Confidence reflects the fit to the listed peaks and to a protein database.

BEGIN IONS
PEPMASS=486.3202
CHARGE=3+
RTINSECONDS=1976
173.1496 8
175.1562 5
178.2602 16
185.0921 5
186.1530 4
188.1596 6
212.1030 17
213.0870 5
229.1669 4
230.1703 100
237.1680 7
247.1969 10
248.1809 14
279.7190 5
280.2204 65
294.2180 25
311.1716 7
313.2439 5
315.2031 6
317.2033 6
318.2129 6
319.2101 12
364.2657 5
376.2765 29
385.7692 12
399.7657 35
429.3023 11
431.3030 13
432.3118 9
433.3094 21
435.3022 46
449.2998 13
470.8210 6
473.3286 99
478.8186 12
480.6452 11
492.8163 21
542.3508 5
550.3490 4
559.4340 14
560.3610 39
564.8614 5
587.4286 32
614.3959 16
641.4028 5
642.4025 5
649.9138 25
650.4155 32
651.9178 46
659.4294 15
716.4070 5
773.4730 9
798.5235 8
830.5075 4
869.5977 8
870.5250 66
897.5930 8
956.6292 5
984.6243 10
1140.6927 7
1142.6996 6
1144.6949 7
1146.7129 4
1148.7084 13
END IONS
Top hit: (tmt)-K(tmt)PNVSPK(tmt) [very high]
PTMs: a TMT 6/10/11-plex tag on the N-terminus, a TMT 6/10/11-plex tag on K1 and a TMT 6/10/11-plex tag on K7 | Elemental formula: C58[13C]12H120N13[15N]3O16 | Calculated monoisotopic mass: 1455.9382 Da | Mass error: +0.4 ppm | Share of listed intensity explained: 55% | Taxon: Cricetulus griseus | Measured neutral mass: 1455.939 Da | Order not fixed by the main ion series: none
Annotation:
SP internal	185.0921
PN internal	212.1030
tag ion	230.1703
y2++	237.1680
b1++	294.2180
PNV internal	311.1716
y1	376.2765
b3++	399.7657
b4++	449.2998
y2	473.3286
p-NH3+++	480.6452
b5++	492.8163
y3-H2O	542.3508
a1	559.4340
y3	560.3610
b1	587.4286
y4-NH3	642.4025
y4	659.4294
y5	773.4730
b3	798.5235
a4	869.5977
y6	870.5250
b4	897.5930
a5	956.6292
b5	984.6243

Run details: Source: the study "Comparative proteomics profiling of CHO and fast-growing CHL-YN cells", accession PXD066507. Origin (species): Cricetulus griseus. The study compares the proteomes of antibody-producing Chinese hamster lung (CHL-YN) cells, antibody-producing CHO-K1 cells and Chinese hamster lung tissue. The aim is to find which features of the fast-growing CHL-YN host come from the tissue and which are unique to the cell line. Biological triplicates of each group were TMT10plex-labelled, pooled and fractionated into 24 fractions, so each run holds all groups. The sample: tmt channels: CHO-K1-IgG cells, CHL-YN-IgG cells, lung tissue (triplicates); fraction: 23. Protease for the digest: trypsin. Data were collected with HCD fragmentation on Orbitrap Fusion Lumos.